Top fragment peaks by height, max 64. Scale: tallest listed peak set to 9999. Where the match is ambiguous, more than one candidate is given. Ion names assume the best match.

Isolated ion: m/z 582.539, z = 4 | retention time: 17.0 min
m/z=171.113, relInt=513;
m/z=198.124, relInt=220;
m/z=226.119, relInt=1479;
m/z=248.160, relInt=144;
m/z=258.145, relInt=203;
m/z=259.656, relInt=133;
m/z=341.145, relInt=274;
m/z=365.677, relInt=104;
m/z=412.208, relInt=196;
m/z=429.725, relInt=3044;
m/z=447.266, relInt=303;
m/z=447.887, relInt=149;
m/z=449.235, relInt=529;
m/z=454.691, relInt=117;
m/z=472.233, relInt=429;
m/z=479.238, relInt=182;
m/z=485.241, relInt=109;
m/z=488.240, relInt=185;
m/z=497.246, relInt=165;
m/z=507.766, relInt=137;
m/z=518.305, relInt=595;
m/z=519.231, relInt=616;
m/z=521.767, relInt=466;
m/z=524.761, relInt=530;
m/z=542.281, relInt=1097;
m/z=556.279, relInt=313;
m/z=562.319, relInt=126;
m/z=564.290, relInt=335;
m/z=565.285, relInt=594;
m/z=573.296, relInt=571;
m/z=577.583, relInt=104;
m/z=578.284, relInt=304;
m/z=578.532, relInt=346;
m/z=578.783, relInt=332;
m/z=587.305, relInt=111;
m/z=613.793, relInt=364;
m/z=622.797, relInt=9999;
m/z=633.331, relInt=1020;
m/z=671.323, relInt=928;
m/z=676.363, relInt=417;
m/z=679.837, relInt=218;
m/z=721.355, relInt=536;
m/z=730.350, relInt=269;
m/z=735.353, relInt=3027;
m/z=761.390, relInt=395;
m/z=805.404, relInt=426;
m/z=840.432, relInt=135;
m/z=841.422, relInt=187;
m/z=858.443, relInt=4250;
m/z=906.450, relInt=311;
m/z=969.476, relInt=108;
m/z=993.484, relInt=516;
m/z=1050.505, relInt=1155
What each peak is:
ion	m/z
b11^2	622.797
y8	858.443
y8^2	429.725
b13^2	735.353
internal-PQ	226.119
y10^2	542.281
y6	633.331
b12^2	671.323
y5	518.305
b10^2	565.285
y14^2	721.355
b9^2	521.767
b8^2	472.233
y16-18^2	805.404
y7	761.390
b11-18^2	613.793
precursor-17^4+i	578.532
precursor-17^4+2i	578.783
b10-18^2	556.279
precursor-17^4	578.284
y4	447.266
internal-DPQ	341.145
internal-PQ-28	198.124
y8-17	841.422
b12^3	447.887
y8-18	840.432
y5^2	259.656
y9-17^2	485.241
y9-17	969.476
Proposed peptides:
1. RREEEVSGVSDPQPQDAGSRK	confident
Protein match: E3 SUMO-protein ligase CBX4 (CBX4, O00257)
Location: 327-347
Probably mixed in: IGSTENISNTK (2+), giving b2 171.113, y2 248.160, b3 258.145, y4 449.235, y5 562.319, y6 676.363, y8 906.450, y9 993.484, y10 1050.505

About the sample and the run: The sample analysed here came from Homo sapiens. Sample details: strain: U2OS; treatment: hydroxyurea; time: 24 h; extract: His10-SUMO-2 conjugate purification (denaturing). The proteins had been digested by trypsin. These are HCD spectra.